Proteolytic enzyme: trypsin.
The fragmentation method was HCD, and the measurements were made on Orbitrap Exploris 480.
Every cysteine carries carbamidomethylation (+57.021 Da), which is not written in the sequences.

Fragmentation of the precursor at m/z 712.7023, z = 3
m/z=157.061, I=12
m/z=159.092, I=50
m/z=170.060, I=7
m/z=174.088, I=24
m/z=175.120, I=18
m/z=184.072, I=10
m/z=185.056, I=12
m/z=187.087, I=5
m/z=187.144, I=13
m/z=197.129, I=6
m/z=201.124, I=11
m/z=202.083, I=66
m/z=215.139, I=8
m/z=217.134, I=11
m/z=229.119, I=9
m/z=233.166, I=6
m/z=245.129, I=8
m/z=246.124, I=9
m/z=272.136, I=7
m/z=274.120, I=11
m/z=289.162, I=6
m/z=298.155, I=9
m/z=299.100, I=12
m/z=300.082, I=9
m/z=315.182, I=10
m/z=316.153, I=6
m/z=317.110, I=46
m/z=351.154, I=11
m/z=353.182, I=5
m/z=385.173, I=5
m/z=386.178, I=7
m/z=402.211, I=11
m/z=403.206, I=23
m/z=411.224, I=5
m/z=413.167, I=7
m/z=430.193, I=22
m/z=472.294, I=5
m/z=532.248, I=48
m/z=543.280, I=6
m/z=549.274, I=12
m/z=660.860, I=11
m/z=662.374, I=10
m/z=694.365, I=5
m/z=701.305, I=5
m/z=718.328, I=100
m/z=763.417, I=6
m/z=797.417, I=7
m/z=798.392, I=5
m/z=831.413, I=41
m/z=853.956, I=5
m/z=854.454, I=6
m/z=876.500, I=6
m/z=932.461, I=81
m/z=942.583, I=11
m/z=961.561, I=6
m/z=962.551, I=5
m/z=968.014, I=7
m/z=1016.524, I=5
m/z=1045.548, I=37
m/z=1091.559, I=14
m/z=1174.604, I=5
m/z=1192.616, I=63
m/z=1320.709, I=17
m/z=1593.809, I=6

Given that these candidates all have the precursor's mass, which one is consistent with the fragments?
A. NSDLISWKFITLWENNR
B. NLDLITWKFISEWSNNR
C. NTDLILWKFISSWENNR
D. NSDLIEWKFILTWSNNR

Option A: NSDLISWKFITLWENNR. Matched b and y ion counts: 20 for A, 3 for B, 5 for C and 11 for D.

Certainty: 0.99
Interpreted peaks: y(1) +R 175.120, y(2) +N 289.162, y(3) +N 403.206, y(4) +E 532.248, y(5) +W 718.328, y(6) +L 831.413, y(7) +T 932.461, y(8) +I 1045.548, y(9) +F 1192.616, y(10) +K 1320.709, y(10)(2+) 660.860, y(12) +SW 1593.809, y(12)(2+) 797.417, y(13)(2+) +I 853.956, y(15)(2+) +DL 968.014, b(2) +NS 202.083, b(3) +D 317.110, b(4) +L 430.193, b(5) +I 543.280, b(9) 1091.559, y(2)-NH3 272.136, y(3)-NH3 386.178, y(5)-NH3 701.305, y(5)-NH3(2+) 351.154, y(9)-H2O 1174.604, b(2)-H2O 184.072, b(2)-NH3 185.056, b(3)-H2O 299.100, b(3)-NH3 300.082, b(4)-NH3 413.167, a(2) 174.088, internal-IT-CO 187.144, internal-IT-H2O 197.129, internal-IS 201.124, internal-IT 215.139, internal-DL 229.119, internal-SW-CO 246.124, internal-SW 274.120, internal-WK 315.182, internal-SDL 316.153, imm(W) 159.092, y(13)(2+) iso1 854.454